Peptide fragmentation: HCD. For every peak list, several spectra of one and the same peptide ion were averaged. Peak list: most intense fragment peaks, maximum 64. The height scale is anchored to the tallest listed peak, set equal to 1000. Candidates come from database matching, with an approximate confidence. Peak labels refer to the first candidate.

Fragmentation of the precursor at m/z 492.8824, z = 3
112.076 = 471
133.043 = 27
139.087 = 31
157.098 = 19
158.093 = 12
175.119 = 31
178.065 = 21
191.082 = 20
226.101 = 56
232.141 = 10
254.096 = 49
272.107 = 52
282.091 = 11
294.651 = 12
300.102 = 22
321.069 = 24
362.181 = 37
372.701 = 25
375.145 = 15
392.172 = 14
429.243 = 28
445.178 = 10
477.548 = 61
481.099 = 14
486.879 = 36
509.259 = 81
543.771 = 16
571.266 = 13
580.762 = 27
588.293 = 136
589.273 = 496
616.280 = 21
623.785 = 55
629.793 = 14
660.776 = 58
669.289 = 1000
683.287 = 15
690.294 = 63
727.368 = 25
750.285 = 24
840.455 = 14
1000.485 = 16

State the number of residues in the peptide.
Peptide length = 11 residues.

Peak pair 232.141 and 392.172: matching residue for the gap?
The interval measures 160.031 and matches cysteine (C) with carbamidomethylation, residue mass 160.031.

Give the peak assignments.
112.076 a1 | 133.043 immonium C(cam) | 158.093 y1-NH3 | 175.119 y1 | 232.141 y2 | 272.107 a2 | 282.091 b2-H2O | 294.651 y5(2+) | 300.102 b2 | 321.069 internal C[Carbamidomethyl]C[Carbamidomethyl] | 372.701 y6(2+) | 375.145 y3-NH3 | 392.172 y3 | 429.243 y7(2+) | 445.178 b6(2+) | 481.099 internal C[Carbamidomethyl]C[Carbamidomethyl]C[Carbamidomethyl] | 486.879 parent-H2O(3+) | 509.259 y8(2+) | 571.266 y5-NH3 | 580.762 y9-NH3(2+) | 588.293 y5 | 589.273 y9(2+) | 660.776 y10-NH3(2+) | 669.289 y10(2+) | 727.368 y6-NH3 | 840.455 y7-NH3 | 1000.485 y8-NH3

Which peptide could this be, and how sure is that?
1) [Acetyl]-PC[Carbamidomethyl]C[Carbamidomethyl]C[Carbamidomethyl]LRPVC[Carbamidomethyl]GR (99%)

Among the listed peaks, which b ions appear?
b2 and b6.

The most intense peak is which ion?
The m/z 669.289 peak is y10(2+), meaning the last 10 residues (CCCLRPVCGR), charge 2+.

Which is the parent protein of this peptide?
Keratin-associated protein 4-6 (KRTAP4-6, Q9BYQ5), residues 167 to 177; number of other genes with the same peptide: 5.